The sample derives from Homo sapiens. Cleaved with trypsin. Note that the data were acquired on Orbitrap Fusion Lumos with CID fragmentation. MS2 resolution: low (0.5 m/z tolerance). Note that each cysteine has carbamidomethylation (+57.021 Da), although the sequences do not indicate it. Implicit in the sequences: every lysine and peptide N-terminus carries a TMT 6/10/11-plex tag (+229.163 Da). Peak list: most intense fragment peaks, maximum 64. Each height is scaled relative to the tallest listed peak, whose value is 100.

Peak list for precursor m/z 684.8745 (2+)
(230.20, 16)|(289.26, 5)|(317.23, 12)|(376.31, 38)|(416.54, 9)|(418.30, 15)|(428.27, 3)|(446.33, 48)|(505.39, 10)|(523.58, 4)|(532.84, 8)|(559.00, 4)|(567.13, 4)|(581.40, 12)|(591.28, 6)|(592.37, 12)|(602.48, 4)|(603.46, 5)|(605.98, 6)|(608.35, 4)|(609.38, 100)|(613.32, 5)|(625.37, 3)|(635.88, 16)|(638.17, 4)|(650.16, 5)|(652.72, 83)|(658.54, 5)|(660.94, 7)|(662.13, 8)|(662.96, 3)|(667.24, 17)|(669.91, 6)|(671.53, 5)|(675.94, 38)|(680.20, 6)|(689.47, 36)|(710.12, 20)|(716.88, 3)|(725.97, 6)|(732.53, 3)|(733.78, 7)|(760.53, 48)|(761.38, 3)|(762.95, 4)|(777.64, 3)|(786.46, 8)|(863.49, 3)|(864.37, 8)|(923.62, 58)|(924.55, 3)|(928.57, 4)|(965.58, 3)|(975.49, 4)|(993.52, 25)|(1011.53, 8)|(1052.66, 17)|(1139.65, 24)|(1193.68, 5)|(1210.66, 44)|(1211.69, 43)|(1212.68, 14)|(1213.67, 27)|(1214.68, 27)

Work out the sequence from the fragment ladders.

For the precursor at m/z 684.8745 in charge state 2+, the neutral mass is 1367.734 Da.

y series, read from the C-terminus, starting from water plus a proton (19.018):
y1 376.31: +357.29 = K(+229.16)
y2 505.39: +129.08 = E
y3 592.37: +86.98 = S
y4 689.47: +97.10 = P
y5 760.53: +71.06 = A
y6 923.62: +163.09 = Y
y7 1052.66: +129.04 = E
From the end of the y ladder to the whole peptide (MH+): 316.08 = S with the terminal +229.16

From the N-terminus, the b series, with one proton (1.007) as its origin:
b1 317.23: +316.22 = S with the terminal +229.16
b2 446.33: +129.10 = E
b3 609.38: +163.05 = Y
b ion 864.37: +254.99 = maybe R + V; order not shown
b ion 993.52: +129.15 = E
From the end of the b ladder to the whole peptide (MH+, less water): 357.21 = K(+229.16)

The spectrum is assigned to SEYAPSEK, calculated mass 1367.734 Da.

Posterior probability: 99%
Assigned peaks: b3+ = 609.38, y6+ = 923.62, y5+ = 760.53, b2+ = 446.33, y1+ = 376.31, parent-H2O++ = 675.94, y4+ = 689.47, b7+ = 993.52, y7+ = 1052.66, a2+ = 418.30, b1+ = 317.23, y3+ = 592.37, a3+ = 581.40, y2+ = 505.39, b6+ = 864.37, b3-H2O+ = 591.28, y4-H2O+ = 671.53, a1+ = 289.26, b7-H2O+ = 975.49, b2-H2O+ = 428.27, y6+ iso1 = 924.55, y5+ iso1 = 761.38, a7+ = 965.58